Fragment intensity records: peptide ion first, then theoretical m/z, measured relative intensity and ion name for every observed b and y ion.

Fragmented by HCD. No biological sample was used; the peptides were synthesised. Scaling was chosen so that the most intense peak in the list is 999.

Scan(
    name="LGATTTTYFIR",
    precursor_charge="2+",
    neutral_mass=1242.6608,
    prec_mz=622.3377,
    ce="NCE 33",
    mz_array=[171.113,901.478,800.430,1002.525,1130.584,699.382,242.150,598.335,175.119,435.271,1073.563,343.198,288.203,444.245,400.719,451.243,501.766,350.195,1069.556,545.293,646.341],
    intensity_array=[999,657,639,430,408,403,350,248,210,181,151,101,91,18,8,8,7,5,4,4,3],
    annotation=["b2","y7","y6","y8","y10","y5","b3","y4","y1","y3","y9","b4","y2","b5","y6 2+","y7 2+","y8 2+","y5 2+","b10","b6","b7"]
)

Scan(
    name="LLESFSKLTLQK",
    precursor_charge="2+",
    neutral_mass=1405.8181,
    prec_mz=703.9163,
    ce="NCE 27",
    mz_array=[590.832,227.175,1180.657,1051.615,647.374,817.514,526.311,964.583,147.113,356.218,275.171,489.303,730.482,602.387,388.255,1019.577,918.529,1132.661,1260.720,443.250,590.318,677.350,805.445,482.795,1293.741],
    intensity_array=[999,723,693,583,524,381,330,278,259,195,181,180,156,138,127,118,115,113,106,95,81,67,36,33,26],
    annotation=["y10 2+","b2","y10","y9","y11 2+","y7","y9 2+","y8","y1","b3","y2","y4","y6","y5","y3","b9","b8","b10","b11","b4","b5","b6","b7","y8 2+","y11"]
)

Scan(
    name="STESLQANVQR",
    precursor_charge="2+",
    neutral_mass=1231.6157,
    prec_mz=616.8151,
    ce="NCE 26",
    mz_array=[715.385,587.326,915.501,828.469,516.289,1044.543,189.087,405.162,303.178,402.246,175.119,318.130,518.246,522.775,646.304,717.341,930.453,573.299,358.196,414.738,458.254],
    intensity_array=[999,750,597,340,331,318,177,154,148,121,120,108,90,84,75,62,49,46,34,27,21],
    annotation=["y6","y5","y8","y7","y4","y9","b2","b4","y2","y3","y1","b3","b5","y9 2+","b6","b7","b9","y10 2+","y6 2+","y7 2+","y8 2+"]
)

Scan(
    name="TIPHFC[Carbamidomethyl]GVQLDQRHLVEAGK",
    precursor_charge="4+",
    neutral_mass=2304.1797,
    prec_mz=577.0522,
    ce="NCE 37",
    mz_array=[519.296,275.171,928.975,204.134,665.339,404.214,215.139,147.113,576.810,855.441,633.352,503.282,697.381,697.690,775.426,1037.585,753.425,616.366,813.371,1152.612,997.505,1265.696,1393.755,1102.573,346.533,912.440,449.251,455.267,596.319,1549.844,252.145,422.570,377.216,1040.498],
    intensity_array=[999,909,786,732,697,649,464,453,437,435,375,372,364,317,280,173,118,114,113,109,101,81,73,45,42,41,31,29,28,26,25,24,22,21],
    annotation=["y9 2+","y3","y16 2+","y2","y17 3+","y4","b2","y1","y10 2+","y15 2+","y11 2+","y5","y12 2+","y18 3+","y14 2+","y9","y7","y6","b7","y10","y17 2+","y11","y12","y19 2+","y9 3+","b8","b4","y8 2+","b5","y14","y5 2+","y11 3+","y7 2+","b9"]
)